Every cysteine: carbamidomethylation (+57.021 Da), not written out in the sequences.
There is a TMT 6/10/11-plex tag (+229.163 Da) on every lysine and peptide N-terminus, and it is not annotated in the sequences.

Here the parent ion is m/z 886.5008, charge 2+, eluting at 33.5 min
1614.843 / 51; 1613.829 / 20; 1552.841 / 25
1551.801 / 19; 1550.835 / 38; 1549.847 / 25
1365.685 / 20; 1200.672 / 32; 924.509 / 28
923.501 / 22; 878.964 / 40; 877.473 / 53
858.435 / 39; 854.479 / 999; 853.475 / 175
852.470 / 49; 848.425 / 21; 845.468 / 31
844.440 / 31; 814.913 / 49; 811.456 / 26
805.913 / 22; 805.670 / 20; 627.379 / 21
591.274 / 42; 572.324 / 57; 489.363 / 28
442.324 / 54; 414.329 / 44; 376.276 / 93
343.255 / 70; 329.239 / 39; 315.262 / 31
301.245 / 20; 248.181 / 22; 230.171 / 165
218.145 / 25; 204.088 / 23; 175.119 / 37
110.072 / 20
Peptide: VQDQGQTLQVTGLR [uncertain, 60%]
Precursor neutral mass: 1770.987 Da
Fragment matches: y1 at 175.119; y11 at 1200.672; b1 at 329.239; b3 at 572.324; a1 at 301.245; intact tag at 230.171

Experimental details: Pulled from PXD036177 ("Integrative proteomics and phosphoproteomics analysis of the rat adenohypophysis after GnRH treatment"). Species of origin: Rattus norvegicus. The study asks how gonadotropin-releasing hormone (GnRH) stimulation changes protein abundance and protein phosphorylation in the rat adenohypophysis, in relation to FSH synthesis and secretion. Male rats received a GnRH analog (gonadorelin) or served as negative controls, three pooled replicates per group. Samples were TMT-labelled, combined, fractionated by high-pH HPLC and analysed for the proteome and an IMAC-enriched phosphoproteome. Recorded for this sample: material: adenohypophysis; multiplexed conditions: negative control and GnRH (gonadorelin) treated. Digest: trypsin. The instrument was Q Exactive HF, and the fragmentation method was HCD.